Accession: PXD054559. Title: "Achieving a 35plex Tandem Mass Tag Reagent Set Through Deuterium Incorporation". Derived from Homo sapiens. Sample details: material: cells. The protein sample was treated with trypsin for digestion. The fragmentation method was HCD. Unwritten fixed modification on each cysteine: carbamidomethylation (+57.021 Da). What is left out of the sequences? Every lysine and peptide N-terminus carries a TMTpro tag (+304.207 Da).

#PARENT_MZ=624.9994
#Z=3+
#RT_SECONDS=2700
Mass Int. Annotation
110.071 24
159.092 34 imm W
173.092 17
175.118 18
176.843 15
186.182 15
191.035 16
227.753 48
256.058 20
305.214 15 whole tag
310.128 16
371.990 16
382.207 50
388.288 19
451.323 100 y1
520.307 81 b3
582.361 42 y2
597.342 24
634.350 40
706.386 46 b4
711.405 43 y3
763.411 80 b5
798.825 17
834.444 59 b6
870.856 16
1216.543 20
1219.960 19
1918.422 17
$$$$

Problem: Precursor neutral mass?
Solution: It is 1871.976 Da, since (m/z − 1.00728) × 3 gives that value.

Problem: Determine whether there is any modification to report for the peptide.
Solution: Negative.

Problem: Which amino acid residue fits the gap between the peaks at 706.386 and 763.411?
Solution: Spacing 57.025 -> glycine (G), residue mass 57.021.

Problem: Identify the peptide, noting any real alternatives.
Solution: SGAWGAQEAEMK [very high]

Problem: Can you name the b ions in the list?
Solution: b3, b4, b5 and b6.

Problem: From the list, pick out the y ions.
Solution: y1, y2 and y3.

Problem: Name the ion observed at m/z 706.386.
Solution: mz=706.386; ion=b4; description=the first 4 residues (SGAW), charge 1+